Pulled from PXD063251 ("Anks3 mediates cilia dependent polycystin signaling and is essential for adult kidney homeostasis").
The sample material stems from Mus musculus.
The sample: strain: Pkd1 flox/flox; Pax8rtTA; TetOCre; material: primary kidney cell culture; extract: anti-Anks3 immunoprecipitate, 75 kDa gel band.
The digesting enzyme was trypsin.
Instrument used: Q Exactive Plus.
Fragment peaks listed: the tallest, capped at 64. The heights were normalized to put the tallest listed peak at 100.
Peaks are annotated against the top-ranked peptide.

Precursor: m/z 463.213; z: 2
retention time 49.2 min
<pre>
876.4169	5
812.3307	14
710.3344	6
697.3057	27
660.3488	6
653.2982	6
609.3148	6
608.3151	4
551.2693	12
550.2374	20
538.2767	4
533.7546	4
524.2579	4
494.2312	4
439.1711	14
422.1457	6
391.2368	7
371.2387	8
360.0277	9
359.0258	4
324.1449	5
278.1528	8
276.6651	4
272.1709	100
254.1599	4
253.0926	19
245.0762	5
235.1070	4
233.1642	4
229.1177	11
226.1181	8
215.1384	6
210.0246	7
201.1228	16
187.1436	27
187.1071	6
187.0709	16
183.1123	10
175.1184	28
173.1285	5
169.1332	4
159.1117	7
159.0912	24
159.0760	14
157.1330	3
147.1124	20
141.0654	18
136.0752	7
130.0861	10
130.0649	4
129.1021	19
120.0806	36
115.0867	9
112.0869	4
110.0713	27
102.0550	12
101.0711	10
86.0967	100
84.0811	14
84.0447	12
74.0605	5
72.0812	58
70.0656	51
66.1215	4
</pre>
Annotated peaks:
y1	175.1184
y4	550.2374
y5	697.3057
y6	812.3307
b2	229.1177
a2	201.1228
imm(L/I)	86.0967
imm(R-NH3)	112.0869
imm(F)	120.0806
Assignment: LDFSC[Propionamide]NR (60%) or something else (40%)
Observed mass: 924.411 Da